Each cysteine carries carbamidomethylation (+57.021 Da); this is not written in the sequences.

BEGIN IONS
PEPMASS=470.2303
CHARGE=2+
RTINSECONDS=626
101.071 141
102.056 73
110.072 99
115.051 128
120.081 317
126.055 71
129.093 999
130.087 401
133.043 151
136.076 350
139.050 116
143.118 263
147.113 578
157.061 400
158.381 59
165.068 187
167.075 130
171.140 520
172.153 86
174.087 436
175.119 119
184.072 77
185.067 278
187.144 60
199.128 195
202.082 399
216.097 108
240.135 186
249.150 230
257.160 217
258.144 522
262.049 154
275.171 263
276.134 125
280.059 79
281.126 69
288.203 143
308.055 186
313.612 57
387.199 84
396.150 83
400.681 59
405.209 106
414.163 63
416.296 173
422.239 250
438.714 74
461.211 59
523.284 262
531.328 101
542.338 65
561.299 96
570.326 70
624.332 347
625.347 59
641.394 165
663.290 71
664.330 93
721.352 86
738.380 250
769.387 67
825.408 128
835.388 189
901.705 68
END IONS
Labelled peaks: y1 +K (147.113), y2 +Q (275.171), y3 +F (422.239), y4 +T (523.284), y5 +T (624.332), y6 +N (738.380), y7 +S (825.408), b2 +NS (202.082), y1-NH3 (130.087), y2-H2O (257.160), y2-NH3 (258.144), y3-NH3 (405.209), y6-NH3 (721.352), b2-H2O (184.072), a2 (174.087), immonium Q (101.071), immonium F (120.081)
Leading candidate: NSNTTFQK
Confidence in the match: 0.99
Mods: none | Precursor error: +0.3 ppm | Protein: Bcl-2-associated transcription factor 1 (BCLAF1, Q9NYF8) | Residues: 821-828 | Taxon: Homo sapiens | Specificity: one end was not made by the enzyme

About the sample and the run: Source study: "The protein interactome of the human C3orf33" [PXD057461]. Sample: Homo sapiens. Sample details: strain: U2OS; material: cells; genotype: stable expression of 3xFlag-tagged C3orf33; treatment: anti-Flag affinity purification; medium: DMEM high glucose with 10% FBS; extract: anti-Flag bead eluate (3xFlag peptide competition). Peptides were generated by digestion with trypsin. Mass spectrometer: Q Exactive.